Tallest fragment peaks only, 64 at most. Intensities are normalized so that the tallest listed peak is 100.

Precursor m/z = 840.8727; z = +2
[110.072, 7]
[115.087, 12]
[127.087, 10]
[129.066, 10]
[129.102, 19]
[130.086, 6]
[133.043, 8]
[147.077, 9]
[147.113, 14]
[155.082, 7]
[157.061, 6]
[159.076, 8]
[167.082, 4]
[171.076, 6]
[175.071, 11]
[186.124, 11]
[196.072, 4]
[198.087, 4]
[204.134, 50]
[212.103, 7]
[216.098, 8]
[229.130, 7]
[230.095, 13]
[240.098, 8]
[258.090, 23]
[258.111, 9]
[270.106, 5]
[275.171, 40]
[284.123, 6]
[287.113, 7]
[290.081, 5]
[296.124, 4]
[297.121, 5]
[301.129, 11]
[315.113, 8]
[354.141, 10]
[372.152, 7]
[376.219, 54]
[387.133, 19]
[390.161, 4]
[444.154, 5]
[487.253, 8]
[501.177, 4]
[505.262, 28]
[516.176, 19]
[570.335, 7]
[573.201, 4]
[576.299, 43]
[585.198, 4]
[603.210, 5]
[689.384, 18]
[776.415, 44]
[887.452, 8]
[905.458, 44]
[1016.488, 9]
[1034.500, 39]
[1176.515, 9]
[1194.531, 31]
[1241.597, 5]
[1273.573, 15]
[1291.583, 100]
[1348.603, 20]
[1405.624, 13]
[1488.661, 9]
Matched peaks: 127.087 -> internal GP-CO, 129.066 -> internal AG, 129.102 -> y1-H2O, 130.086 -> y1-NH3, 133.043 -> imm. C(cam), 147.077 -> a2, 147.113 -> y1, 155.082 -> internal GP, 157.061 -> b2-H2O, 159.076 -> internal TG, 175.071 -> b2, 186.124 -> y2-H2O, 198.087 -> internal TGG-H2O, 204.134 -> y2, 212.103 -> internal GGP, 216.098 -> internal TGG, 230.095 -> internal PC[+57.0215]-CO, 258.090 -> internal PC[+57.0215], 258.111 -> b3-H2O, 275.171 -> y3, 290.081 -> internal C[+57.0215]E, 315.113 -> internal GPC[+57.0215], 372.152 -> b5-H2O, 376.219 -> y4, 387.133 -> internal PC[+57.0215]E, 390.161 -> b5, 444.154 -> internal GPC[+57.0215]E, 487.253 -> y5-H2O, 505.262 -> y5, 516.176 -> internal PC[+57.0215]EE, 576.299 -> y6, 603.210 -> internal PC[+57.0215]EES, 689.384 -> y7, 776.415 -> y8, 887.452 -> y9-H2O, 905.458 -> y9, 1016.488 -> y10-H2O, 1034.500 -> y10, 1176.515 -> y11-H2O, 1194.531 -> y11, 1273.573 -> y12-H2O, 1291.583 -> y12, 1348.603 -> y13, 1405.624 -> y14, 1488.661 -> y15-H2O
Sequence: SSTGGPC[+57.0215]EESLAETAGK
How sure: 0.99
Theoretical neutral mass: 1679.7308 Da; Share of listed intensity explained: 87%; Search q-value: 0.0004; Protein: LOW QUALITY PROTEIN: enhancer of mRNA-decapping protein 4 (LOC118273582, A0A9R0ENE5); Residues: 578-594; Protein's organism: Spodoptera frugiperda; Precursor neutral mass: 1679.731 Da; Order not fixed by the main ion series: none

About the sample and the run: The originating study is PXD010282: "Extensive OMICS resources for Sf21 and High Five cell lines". The study's record names Spodoptera frugiperda and Trichoplusia ni. Sample details: strain: Sf21; material: cells; extract: tryptic peptides, high pH reversed-phase prefractionated; method: MaxQuant Andromeda peak list, HCD FTMS. Cleavage enzyme: trypsin. Fragment m/z values are singly charged equivalents where a charge could be assigned, and as recorded otherwise.